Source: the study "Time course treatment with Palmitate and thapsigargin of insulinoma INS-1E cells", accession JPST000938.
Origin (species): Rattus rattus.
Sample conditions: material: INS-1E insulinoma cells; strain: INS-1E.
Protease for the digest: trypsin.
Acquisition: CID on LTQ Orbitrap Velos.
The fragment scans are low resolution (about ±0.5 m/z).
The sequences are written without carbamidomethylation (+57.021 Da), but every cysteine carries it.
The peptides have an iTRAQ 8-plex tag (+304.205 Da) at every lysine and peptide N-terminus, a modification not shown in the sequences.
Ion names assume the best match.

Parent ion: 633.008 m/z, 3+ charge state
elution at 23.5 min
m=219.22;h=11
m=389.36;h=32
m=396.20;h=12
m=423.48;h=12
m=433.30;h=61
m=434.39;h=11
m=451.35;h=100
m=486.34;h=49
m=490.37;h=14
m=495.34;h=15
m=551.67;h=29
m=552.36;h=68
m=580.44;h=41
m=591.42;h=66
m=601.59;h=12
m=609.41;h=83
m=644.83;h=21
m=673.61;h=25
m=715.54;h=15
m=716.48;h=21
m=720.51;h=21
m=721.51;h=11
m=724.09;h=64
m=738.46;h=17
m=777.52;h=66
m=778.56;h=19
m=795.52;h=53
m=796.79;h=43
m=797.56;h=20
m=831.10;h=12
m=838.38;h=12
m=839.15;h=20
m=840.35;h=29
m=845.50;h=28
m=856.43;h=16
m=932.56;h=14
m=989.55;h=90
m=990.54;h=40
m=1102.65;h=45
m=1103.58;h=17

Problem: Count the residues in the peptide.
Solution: A total of 13 residues.

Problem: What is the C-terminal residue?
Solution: Lysine, written K.

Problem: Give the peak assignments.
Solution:
* 451.35 = y1+
* 989.55 = b7+
* 609.41 = y3+
* 552.36 = y2+
* 777.52 = y5-H2O+
* 591.42 = y9++
* 724.09 = b12++
* 433.30 = b1+
* 795.52 = y5+
* 486.34 = b7-H2O++
* 1102.65 = b8+
* 580.44 = b9++
* 990.54 = b7+ M+1
* 551.67 = b8++
* 845.50 = b5+
* 673.61 = b11++
* 720.51 = y4-H2O+
* 716.48 = b4+
* 644.83 = b10++
* 778.56 = y5-H2O+ M+1
* 738.46 = y4+
* 1103.58 = b8+ M+1
* 495.34 = b7++
* 932.56 = b6+
* 490.37 = b2+
* 423.48 = b5++

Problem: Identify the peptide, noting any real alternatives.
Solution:
* QGPEESGLGEGTK: very strong

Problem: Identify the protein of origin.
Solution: Myosin XVIIIa (Myo18a, A0A8I6AAE3, Rattus norvegicus), residues 695 to 707.

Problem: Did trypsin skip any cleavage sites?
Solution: Count: 0.

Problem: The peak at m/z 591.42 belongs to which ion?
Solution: The peak at m/z 591.42 belongs to y9++, i.e. the last 9 residues (ESGLGEGTK), charge 2+.

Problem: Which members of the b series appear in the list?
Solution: b1, b2, b4, b5, b6, b7, b8, b9, b10, b11 and b12.